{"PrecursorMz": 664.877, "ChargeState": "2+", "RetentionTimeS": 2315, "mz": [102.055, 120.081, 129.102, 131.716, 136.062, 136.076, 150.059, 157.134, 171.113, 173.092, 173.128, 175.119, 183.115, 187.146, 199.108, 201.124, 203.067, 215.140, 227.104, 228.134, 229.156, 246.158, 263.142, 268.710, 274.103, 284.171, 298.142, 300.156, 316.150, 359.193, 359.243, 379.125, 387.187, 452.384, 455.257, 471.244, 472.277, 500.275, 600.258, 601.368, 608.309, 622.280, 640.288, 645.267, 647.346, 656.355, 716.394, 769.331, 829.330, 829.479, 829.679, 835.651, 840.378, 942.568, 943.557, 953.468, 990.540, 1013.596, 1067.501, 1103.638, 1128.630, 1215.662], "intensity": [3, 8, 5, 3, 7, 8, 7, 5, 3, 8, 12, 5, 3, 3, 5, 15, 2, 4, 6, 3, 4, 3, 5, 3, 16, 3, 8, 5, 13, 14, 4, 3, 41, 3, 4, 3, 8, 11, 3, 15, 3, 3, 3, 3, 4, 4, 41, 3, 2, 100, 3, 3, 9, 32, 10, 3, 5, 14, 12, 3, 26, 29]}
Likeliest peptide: ISDAILDEIIAR
P(correct): 99%
Next best: n/a
Modified residues: none; Chemical formula: C58H101N15O20; Theoretical neutral mass: 1327.7347 Da; Cleavages seen: 10 of 11; Protein: S-adenosylmethionine synthase (metK, A0A1M6I210); Residues: 23-34; Observed mass: 1327.739 Da
Peak labels:
y7+	829.48
y6+	716.39
b4+	387.19
y8+	942.57
y11+	1215.66
y10+	1128.63
internal SDA	274.10
y5+	601.37
b2+	201.12
a4+	359.19
y9+	1013.60
b3+	316.15
a2+	173.13
b5+	500.28
a5+	472.28
b3-H2O+	298.14
internal DAI	300.16
y1+	175.12
y3+	359.24
precursor-NH3++	656.36
imm E	102.06
y2+	246.16
b2-H2O+	183.12
internal ILDE	471.24
internal SD	203.07

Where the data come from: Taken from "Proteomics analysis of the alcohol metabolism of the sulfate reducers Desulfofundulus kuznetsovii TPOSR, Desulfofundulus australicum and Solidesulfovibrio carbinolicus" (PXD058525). Conditions of this sample: organism: Desulfofundulus kuznetsovii; strain: TPOSR; material: cells; genotype: wild type; treatment: electron donor: butanol; dose: 5 mM; medium: sulfate basal medium with cobalt and vitamin B12; time: mid-exponential phase; setting: 55 °C. Enzymatic digestion was performed using trypsin. MS2 spectra: HCD, acquired on Orbitrap Exploris 480.